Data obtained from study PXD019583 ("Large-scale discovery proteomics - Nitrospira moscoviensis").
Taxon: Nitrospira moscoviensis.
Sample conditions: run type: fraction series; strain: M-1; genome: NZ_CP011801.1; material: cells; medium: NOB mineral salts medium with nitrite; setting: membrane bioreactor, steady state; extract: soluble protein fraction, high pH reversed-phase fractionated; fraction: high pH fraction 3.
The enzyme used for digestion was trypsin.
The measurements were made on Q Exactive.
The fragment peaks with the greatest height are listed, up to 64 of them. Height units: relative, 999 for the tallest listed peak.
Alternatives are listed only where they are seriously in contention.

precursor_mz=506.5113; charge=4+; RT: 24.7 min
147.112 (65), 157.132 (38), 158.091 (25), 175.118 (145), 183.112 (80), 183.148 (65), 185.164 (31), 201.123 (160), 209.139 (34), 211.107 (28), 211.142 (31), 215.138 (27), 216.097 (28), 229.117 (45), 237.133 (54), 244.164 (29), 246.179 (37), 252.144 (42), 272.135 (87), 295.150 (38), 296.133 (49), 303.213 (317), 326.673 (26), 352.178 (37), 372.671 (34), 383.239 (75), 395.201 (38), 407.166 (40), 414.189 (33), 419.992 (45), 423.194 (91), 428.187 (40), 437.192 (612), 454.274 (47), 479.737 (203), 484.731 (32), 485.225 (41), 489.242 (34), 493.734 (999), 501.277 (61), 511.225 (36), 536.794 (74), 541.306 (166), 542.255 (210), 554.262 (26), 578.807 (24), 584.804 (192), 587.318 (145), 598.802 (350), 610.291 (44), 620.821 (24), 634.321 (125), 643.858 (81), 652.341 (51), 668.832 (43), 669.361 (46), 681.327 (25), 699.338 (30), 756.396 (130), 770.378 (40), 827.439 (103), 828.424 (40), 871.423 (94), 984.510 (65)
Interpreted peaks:
147.112	y1
183.148	int. LP-CO
209.139	int. HV-CO
211.142	int. LP
216.097	int. SQ
237.133	int. HV
246.179	y2
272.135	b4^2
296.133	int. SAH
326.673	y6-NH3^2
372.671	b6^2
383.239	y3
395.201	int. SAHV
428.187	b7-H2O^2
437.192	b7^2
454.274	y4
484.731	b8-H2O^2
485.225	b8-NH3^2
493.734	b8^2
541.306	y5
542.255	b9^2
598.802	b10^2
634.321	b11^2
652.341	y6-NH3
668.832	b12-H2O^2
669.361	y6
756.396	y7
827.439	y8
Candidate: RRDDNSELPLASQSAHVK
Chance of being right: 99%
Modified residues: none; Monoisotopic mass: 2022.0243 Da; Precursor mass error: -4.0 ppm; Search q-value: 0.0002; Measured neutral mass: 2022.016 Da